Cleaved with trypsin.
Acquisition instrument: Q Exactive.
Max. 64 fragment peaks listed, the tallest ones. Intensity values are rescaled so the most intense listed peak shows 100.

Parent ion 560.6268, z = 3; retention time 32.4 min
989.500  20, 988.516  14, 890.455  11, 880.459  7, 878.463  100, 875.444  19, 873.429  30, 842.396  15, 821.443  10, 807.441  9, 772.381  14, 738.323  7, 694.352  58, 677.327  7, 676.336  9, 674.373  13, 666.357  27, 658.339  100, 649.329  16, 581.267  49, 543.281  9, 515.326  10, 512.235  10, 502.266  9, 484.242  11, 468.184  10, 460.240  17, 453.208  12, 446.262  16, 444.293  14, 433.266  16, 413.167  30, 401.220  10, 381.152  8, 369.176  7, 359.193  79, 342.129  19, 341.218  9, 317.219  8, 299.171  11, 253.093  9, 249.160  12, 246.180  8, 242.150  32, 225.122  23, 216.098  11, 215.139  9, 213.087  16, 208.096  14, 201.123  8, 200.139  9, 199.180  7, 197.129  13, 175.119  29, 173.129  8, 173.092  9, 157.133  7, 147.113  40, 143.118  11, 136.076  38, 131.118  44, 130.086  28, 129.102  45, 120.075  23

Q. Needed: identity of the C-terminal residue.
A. It is lysine (K).

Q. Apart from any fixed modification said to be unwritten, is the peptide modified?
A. No modification to report.

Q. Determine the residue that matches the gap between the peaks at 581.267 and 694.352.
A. The gap is 113.085, which matches leucine or isoleucine (L/I), residue mass 113.084.

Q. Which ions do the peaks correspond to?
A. y(1) (147.113), y(2) (246.180), y(3) (317.219), y(4) (446.262), y(6) (658.339), y(7) (772.381), y(8) (873.429), b(2) (201.123), b(4) (453.208), b(5) (581.267), b(6) (694.352), b(7) (807.441), y(1)-H2O (129.102), y(1)-NH3 (130.086), y(5)-H2O (543.281), b(6)-H2O (676.336), b(6)-NH3 (677.327), a(2) (173.129), a(6) (666.357), int. PDE (342.129), int. HDQ (381.152), int. PDEA (413.167), int. SHDQ (468.184), int. PDEAV (512.235)

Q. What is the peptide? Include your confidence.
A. LSHDQLLTNPDEAVK (99%)

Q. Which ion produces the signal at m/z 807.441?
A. Peak at m/z 807.441, assigned b(7): the first 7 residues (LSHDQLL), charge 1+.